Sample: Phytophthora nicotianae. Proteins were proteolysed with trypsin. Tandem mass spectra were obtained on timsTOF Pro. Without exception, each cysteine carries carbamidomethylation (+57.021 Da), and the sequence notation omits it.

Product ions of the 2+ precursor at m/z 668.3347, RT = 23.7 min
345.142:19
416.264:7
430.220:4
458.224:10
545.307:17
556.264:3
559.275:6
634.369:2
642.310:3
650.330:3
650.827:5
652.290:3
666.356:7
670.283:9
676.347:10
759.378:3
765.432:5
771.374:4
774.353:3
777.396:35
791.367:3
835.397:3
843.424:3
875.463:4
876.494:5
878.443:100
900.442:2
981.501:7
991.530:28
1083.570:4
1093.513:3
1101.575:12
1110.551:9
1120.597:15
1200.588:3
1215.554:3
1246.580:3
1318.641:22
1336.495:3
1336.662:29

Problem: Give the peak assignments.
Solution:
345.142	b3
416.264	y4
458.224	b4
545.307	y5
559.275	b5
642.310	b6-18
676.347	y6
759.378	y7-18
777.396	y7
791.367	b7
878.443	y8
991.530	y9
1101.575	y10-18

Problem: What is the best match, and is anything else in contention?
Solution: TDQITTMEGAIR
Estimated probability: 99%

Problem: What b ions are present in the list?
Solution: b3, b4, b5 and b7.